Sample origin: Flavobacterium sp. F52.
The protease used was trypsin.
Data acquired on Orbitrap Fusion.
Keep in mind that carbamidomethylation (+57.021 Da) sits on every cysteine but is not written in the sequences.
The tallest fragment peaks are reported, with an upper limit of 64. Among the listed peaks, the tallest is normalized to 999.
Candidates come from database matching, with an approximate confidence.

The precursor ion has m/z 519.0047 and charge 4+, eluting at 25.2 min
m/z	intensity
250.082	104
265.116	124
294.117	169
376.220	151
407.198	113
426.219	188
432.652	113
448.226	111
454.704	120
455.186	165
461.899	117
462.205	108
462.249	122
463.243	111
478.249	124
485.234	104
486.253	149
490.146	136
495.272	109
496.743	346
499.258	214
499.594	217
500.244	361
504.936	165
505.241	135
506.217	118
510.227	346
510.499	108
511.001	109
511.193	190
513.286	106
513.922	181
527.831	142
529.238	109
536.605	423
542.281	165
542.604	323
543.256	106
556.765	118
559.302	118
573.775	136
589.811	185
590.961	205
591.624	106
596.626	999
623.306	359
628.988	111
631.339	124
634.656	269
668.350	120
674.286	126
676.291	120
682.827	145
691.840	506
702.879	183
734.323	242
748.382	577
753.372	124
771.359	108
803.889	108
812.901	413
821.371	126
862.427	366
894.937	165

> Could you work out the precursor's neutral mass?
The neutral mass is 2071.990 Da, from (m/z − 1.00728) × 4.

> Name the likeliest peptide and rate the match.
{"DGLYELHVFHKDQDQTK": "very strong"}

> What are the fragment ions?
m/z 376.220: y3
m/z 499.258: y12³⁺
m/z 499.594: y12³⁺ isotope
m/z 500.244: y8²⁺
m/z 542.281: y13³⁺
m/z 543.256: internal YELH
m/z 573.775: y9²⁺
m/z 596.626: y14³⁺
m/z 623.306: y10²⁺
m/z 682.827: y11-H2O²⁺
m/z 691.840: y11²⁺
m/z 734.323: y6
m/z 748.382: y12²⁺
m/z 803.889: y13-H2O²⁺
m/z 812.901: y13²⁺
m/z 862.427: y7

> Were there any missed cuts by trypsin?
Missed sites: 1, after K11.

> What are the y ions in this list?
y3, y6, y7, y8, y9, y10, y11, y12, y13 and y14.

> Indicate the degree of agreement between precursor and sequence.
Since the calculated m/z is 519.0064, the error works out to -3.2 ppm.